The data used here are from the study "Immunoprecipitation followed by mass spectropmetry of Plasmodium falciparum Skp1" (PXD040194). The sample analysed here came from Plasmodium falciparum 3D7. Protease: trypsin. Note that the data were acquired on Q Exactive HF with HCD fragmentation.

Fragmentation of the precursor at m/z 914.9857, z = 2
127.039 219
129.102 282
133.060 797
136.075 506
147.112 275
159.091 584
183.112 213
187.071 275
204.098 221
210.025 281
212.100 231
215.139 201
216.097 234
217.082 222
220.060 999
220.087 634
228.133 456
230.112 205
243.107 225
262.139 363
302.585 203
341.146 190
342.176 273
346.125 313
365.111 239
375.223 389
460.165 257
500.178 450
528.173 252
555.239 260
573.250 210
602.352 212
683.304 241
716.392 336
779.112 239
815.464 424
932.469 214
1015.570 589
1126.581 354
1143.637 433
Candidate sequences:
#1 LNTDEIQTVVNQVIDK - 0.99
Elemental formula: C78H133N21O29 | Monoisotopic mass: 1827.9578 Da | Precursor error: -0.5 ppm | Explained intensity: 38% | Protein match: Eukaryotic translation initation factor 4 gamma (PF3D7_1312900, C0H5B1) | Location: 992-1007 | Organism: Plasmodium falciparum
Fragment assignments:
127.039 219 none
129.102 282 y1-H2O
133.060 797 none
136.075 506 none
147.112 275 y1
159.091 584 none
183.112 213 none
187.071 275 none
204.098 221 none
210.025 281 none
212.100 231 none
215.139 201 none
216.097 234 none
217.082 222 none
220.060 999 none
220.087 634 none
228.133 456 b2
230.112 205 none
243.107 225 none
262.139 363 y2
302.585 203 none
341.146 190 none
342.176 273 internal-VNQ
346.125 313 internal-TDE
365.111 239 none
375.223 389 y3
460.165 257 internal-NTDE
500.178 450 none
528.173 252 none
555.239 260 b5-H2O
573.250 210 b5
602.352 212 y5
683.304 241 none
716.392 336 y6
779.112 239 none
815.464 424 y7
932.469 214 none
1015.570 589 y9
1126.581 354 none
1143.637 433 y10